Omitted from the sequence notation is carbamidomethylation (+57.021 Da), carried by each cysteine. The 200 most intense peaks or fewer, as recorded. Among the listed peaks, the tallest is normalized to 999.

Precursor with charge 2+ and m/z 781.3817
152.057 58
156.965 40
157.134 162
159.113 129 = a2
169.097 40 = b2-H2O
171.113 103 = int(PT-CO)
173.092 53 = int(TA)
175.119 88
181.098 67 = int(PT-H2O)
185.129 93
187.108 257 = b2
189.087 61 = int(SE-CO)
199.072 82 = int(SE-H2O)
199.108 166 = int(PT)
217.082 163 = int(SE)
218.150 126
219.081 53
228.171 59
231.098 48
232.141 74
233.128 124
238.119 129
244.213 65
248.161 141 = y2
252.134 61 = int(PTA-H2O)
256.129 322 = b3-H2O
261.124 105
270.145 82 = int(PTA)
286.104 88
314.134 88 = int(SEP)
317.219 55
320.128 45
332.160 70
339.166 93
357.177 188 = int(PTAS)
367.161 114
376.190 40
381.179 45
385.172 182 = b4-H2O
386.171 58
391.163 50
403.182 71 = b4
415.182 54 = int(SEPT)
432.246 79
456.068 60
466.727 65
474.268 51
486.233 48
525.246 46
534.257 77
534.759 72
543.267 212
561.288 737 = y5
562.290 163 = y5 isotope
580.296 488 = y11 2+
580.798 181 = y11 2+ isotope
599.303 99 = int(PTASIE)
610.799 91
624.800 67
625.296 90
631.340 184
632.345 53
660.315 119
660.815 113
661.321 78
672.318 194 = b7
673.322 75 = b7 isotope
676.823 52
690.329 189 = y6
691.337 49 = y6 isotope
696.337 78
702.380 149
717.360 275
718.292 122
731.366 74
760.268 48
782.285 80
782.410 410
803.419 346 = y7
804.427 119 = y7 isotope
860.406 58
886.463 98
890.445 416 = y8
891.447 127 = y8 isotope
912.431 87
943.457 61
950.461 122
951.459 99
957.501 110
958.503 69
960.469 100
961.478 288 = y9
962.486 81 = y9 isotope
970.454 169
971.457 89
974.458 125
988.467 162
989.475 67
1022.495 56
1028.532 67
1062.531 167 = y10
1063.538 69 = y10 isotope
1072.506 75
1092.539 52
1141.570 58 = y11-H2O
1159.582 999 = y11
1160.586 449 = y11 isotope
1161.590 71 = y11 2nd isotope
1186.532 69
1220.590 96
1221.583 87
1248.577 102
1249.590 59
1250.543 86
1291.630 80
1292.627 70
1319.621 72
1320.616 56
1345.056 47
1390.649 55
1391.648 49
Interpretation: VSSEPTASIEPTDTK
How sure: 99%
Monoisotopic mass: 1560.7519 Da
Precursor error: -2.0 ppm
Matched intensity: 51%
Protein match: small monomeric GTPase (EHI_124610, C4LZJ5)
Residues: 174-188
Precursor neutral mass: 1560.749 Da
Probable second peptide in the scan: AIEEM(ox)NEQELEGR (2+), giving y1 175.119, b2 185.129, y2 232.141, y4 474.268, y6 731.366, y7 860.406, y8 974.458

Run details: Sample organism: Entamoeba histolytica HM-1:IMSS. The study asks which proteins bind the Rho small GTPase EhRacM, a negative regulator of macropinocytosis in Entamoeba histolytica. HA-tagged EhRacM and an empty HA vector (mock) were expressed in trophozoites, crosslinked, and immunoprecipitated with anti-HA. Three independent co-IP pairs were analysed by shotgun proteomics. Sample details: strain: HM-1:IMSS; material: trophozoites; genotype: HA-EhRacM overexpression; treatment: DSP crosslinking; medium: BIS medium; extract: anti-HA co-immunoprecipitation eluate. Protease used: trypsin. Acquired on Orbitrap Fusion Lumos.